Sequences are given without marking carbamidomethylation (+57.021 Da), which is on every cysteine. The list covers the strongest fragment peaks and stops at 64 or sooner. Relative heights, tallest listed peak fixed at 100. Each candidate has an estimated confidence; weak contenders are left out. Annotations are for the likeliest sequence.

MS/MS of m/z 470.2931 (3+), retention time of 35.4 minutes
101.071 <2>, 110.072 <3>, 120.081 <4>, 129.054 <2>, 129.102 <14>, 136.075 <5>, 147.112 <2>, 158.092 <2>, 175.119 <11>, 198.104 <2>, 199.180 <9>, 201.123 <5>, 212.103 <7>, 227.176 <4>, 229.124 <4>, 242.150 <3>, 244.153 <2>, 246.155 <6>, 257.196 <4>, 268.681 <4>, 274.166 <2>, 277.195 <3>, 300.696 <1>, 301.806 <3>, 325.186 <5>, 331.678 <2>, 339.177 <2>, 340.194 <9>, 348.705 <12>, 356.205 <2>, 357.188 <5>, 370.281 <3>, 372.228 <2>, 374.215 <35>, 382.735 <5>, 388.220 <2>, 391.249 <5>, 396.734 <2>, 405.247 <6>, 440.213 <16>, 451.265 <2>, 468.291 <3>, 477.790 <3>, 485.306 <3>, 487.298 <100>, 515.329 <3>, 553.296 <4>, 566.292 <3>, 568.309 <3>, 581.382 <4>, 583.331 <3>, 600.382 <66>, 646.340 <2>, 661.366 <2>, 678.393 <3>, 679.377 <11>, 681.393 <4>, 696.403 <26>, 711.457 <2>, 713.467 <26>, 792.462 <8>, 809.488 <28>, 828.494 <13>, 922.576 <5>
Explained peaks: 175.119 is y1 +R, 246.155 is y2 +A, 374.215 is y3 +Q, 487.298 is y4 +L, 244.153 is y4 2+, 600.382 is y5 +I, 300.696 is y5 2+, 713.467 is y6 +I, 828.494 is y7 +D, 257.196 is b2 +KK, 129.102 is b2 2+, 468.291 is b4 +PN, 581.382 is b5 +L, 696.403 is b6 +D, 348.705 is b6 2+, 809.488 is b7 +I, 405.247 is b7 2+, 922.576 is b8 +I, 158.092 is y1-NH3, 356.205 is y3-H2O, 357.188 is y3-NH3, 451.265 is b4-NH3, 678.393 is b6-H2O, 679.377 is b6-NH3, 340.194 is b6-NH3 2+, 792.462 is b7-NH3, 396.734 is b7-NH3 2+, 199.180 is int(II-CO), 212.103 is int(PN), 227.176 is int(II), 242.150 is int(LQ), 325.186 is int(PNL), 440.213 is int(PNLD), 553.296 is int(PNLDI), 101.071 is Imm-Q
Candidate: KKPNLDIILQAR
Match confidence: very high, 99%
Not ruled out: nothing close
Molecular formula: C63H113N19O17; Calculated monoisotopic mass: 1407.8562 Da; Share of listed intensity explained: 83%; Bonds covered: 9 of 11; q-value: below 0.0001; Source protein: Heterokaryon incompatibility domain-containing protein (SMACR_03869, A0A8S8ZNV7); Position in protein: 357-368; Protein's organism: Sordaria macrospora; Observed mass: 1407.857 Da

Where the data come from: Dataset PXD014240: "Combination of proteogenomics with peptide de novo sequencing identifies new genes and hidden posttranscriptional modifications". The sample analysed here came from Sordaria macrospora. Mycelium ground in liquid nitrogen, buffer extraction, ethanol precipitation, trypsin or GluC digestion; fractionated peptides on Ultimate 3000 nanoLC with Q Exactive HF, or unfractionated on Orbitrap Fusion Lumos for label-free quantification and PRM; PEAKS searches. Experimental condition: strain: R19027 (wild type); genotype: wild type; genome: PRJNA391581; material: mycelium; time: 7 days; medium: BMM liquid medium; method: trypsin digestion, pH 8. enzyme=trypsin.